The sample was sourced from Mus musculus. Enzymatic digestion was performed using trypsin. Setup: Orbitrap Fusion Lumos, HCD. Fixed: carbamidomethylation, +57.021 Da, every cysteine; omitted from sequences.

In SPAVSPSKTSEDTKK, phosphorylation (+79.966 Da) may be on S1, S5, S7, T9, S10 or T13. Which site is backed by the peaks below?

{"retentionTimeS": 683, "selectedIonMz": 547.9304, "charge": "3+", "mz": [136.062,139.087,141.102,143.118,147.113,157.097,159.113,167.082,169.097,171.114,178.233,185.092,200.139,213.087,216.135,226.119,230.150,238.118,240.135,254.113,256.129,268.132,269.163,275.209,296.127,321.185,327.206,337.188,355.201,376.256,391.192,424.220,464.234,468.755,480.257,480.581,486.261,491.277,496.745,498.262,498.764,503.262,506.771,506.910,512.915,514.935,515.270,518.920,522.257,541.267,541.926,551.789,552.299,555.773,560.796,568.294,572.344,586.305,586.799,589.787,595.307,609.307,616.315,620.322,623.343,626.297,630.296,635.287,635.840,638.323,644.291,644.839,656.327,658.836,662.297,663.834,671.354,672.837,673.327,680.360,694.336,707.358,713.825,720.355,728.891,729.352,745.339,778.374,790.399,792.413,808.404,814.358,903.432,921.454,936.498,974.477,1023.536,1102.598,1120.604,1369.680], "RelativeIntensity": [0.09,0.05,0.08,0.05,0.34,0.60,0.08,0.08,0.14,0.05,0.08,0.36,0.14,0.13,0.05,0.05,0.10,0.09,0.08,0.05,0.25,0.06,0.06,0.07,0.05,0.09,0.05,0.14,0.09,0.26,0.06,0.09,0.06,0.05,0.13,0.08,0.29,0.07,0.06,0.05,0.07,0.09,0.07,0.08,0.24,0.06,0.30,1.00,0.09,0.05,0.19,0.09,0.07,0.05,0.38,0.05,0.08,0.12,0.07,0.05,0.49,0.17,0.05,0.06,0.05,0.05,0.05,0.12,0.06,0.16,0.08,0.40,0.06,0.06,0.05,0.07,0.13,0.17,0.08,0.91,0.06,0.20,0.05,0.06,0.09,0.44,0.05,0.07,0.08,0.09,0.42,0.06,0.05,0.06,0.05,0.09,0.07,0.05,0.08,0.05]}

Modification at S5 explains y10^2+ at 560.796, y9 at 1023.536 and y10 at 1120.604; modification at S7 does not. The assignment to S5 agrees with b2 at 185.092, b3 at 256.129 and y13^2+ at 729.352, while the assignment to S1 does not. Ion evidence (y10^2+ at 560.796, y7 at 808.404 and y10 at 1120.604) fits S5, not T9. The modification is on S5: SPAVS[Phospho]PSKTSEDTKK.

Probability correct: 99%
Annotated peaks:
ion	m/z
y1	147.113
y2	275.209
y3	376.256
y4	491.277
y5	620.322
y6	707.358
y7	808.404
y8	936.498
y8^2+	468.755
y9	1023.536
y10	1120.604
y10^2+	560.796
y11^2+	644.291
y13^2+	729.352
y14^3+	518.920
b2	185.092
b3	256.129
b4	355.201
y7-H2O	790.399
y9-H2O^2+	503.262
y10-H2O^2+	551.789
y11-H3PO4^2+	595.307
y11-H2O^2+	635.287
y12-H3PO4^2+	644.839
y13-H3PO4^2+	680.360
y13-H2O^2+	720.355
y14-H3PO4^2+	728.891
b2-H2O	167.082
b3-H2O	238.118
b4-H2O	337.188
b5-H3PO4	424.220
a2	157.097
precursor-H3PO4^3+	515.270
precursor-H2O^3+	541.926
int(PA-CO)	141.102
int(AV-CO)	143.118
int(PA)	169.097
int(AV)	171.114
int(SK)	216.135
int(KT)	230.150